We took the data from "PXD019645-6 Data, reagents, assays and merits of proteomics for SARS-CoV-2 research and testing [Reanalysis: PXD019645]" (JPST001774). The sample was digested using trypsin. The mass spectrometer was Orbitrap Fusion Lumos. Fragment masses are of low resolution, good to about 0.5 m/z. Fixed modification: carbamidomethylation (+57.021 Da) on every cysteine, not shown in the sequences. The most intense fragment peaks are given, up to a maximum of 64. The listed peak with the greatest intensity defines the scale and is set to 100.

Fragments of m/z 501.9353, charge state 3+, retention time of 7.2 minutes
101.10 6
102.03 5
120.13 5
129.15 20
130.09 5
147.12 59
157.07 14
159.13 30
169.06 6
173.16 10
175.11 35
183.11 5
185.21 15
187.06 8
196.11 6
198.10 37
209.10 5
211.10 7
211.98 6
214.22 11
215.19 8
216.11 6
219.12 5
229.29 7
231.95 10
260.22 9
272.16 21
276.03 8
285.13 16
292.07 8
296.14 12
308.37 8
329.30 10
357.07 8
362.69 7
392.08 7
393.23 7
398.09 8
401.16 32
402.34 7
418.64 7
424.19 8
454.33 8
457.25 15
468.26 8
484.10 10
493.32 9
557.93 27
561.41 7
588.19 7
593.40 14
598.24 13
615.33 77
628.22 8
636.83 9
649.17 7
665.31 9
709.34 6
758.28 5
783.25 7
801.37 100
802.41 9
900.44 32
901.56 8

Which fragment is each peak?
175.11	y1 +R
272.16	y2 +P
457.25	y4 +GK
229.29	y4(2+)
615.33	y6 +GT
308.37	y6(2+)
801.37	y7 +W
401.16	y7(2+)
900.44	y8 +V
557.93	y10(2+) +LT
593.40	y11(2+) +A
636.83	y12(2+) +S
231.95	b3 +SSG
598.24	y6-17
147.12	a2
157.07	b2-18 or y1-18
665.31	y13(2+) or b14(2+)
159.13	imm(W)
802.41	y7+i
901.56	y8+i

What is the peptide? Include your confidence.
SSGSALTVWGTGKPR
Reliability: 0.99

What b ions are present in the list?
b3.